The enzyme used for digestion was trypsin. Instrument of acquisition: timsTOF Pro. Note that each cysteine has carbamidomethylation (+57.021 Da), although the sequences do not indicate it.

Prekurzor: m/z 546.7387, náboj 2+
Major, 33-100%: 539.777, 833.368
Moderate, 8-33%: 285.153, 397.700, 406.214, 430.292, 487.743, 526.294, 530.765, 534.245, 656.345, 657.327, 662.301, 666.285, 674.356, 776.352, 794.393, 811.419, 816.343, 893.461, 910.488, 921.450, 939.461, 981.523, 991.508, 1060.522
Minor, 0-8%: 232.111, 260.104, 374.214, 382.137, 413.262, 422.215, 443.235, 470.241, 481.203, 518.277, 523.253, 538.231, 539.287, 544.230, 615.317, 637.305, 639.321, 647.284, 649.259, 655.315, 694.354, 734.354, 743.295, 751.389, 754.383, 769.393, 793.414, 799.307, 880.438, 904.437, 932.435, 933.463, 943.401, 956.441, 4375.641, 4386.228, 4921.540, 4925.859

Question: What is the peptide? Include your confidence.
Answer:
* CVGNQCAQR - confident, 99%

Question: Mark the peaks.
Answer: 374.214: y3; 534.245: y4; 662.301: y5; 776.352: y6; 833.368: y7; 932.435: y8; 260.104: b2; 816.343: y7-NH3; 232.111: a2

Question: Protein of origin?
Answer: FAS-associated factor 1 (XAT740_LOCUS16530, A0A814LIK5, Adineta ricciae), residues 457 to 465 (shared; other genes: 2).